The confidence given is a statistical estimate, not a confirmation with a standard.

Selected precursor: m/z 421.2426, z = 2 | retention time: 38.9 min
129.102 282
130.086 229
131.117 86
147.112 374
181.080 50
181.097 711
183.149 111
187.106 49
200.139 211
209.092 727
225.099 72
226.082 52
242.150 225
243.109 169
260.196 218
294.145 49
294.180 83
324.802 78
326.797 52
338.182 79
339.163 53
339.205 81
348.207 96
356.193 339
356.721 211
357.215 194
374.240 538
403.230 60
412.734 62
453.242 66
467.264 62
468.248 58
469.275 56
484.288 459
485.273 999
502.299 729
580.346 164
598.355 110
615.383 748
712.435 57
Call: EPIQNIK
Probability correct: 99%
Mods: none; Elemental formula: C37H64N10O12; Precursor error: +0.2 ppm; Share of listed intensity explained: 77%; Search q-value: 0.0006; Observed mass: 840.471 Da
Peaks accounted for: y1+ 147.11, y2+ 260.20, y3+ 374.24, y4+ 502.30, y5+ 615.38, y6+ 712.44, y6++ 356.72, b4+ 468.25, y1-H2O+ 129.10, y1-NH3+ 130.09, y3-NH3+ 357.22, y4-H2O+ 484.29, y4-NH3+ 485.27, y5-NH3+ 598.36, y6-NH3++ 348.21, b2-H2O+ 209.09, precursor-NH3++ 412.73, int. IQ 242.15, int. QN 243.11, int. PIQ 339.21, int. IQN 356.19, int. IQNI 469.28

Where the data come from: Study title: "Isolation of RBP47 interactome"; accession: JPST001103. The biological source of the sample is Arabidopsis thaliana. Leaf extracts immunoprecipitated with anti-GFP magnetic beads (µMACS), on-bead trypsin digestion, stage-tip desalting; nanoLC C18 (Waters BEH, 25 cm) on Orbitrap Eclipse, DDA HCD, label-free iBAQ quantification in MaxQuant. Sample details: material: leaf; extract: anti-GFP immunoprecipitate, on-bead tryptic digest. Proteolysis was carried out with trypsin.